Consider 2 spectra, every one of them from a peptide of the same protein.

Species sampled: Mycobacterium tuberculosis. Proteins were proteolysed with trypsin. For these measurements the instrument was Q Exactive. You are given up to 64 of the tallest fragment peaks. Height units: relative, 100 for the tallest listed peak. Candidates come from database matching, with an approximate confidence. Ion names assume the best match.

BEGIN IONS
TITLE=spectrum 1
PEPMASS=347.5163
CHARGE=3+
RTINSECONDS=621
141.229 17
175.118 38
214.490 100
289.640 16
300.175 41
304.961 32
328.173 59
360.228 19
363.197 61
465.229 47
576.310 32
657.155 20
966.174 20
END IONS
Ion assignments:
mz,ion
175.118,y1
363.197,y3
576.310,y5
328.173,b3
465.229,b4
300.175,a3
Call: RNGHNVSTR
Assignment confidence: high, 99%
Other contenders: none found

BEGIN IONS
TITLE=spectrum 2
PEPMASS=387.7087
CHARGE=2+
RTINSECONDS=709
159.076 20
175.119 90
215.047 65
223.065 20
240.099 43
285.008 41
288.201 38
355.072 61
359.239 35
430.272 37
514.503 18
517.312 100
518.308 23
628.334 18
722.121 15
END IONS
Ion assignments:
mz,ion
175.119,y1
288.201,y2
359.239,y3
430.272,y4
517.312,y5
628.334,y6-NH3
240.099,b2-H2O
159.076,SA internal
Call: EQSAAIR
Assignment confidence: high, 99%
Other contenders: none found

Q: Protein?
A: Nucleoid-associated protein Lsr2 (lsr2, P9WIP7).

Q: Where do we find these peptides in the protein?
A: EQSAAIR (78-84), RNGHNVSTR (89-97).

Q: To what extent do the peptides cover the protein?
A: covered=16; length=112 residues; coverage=14%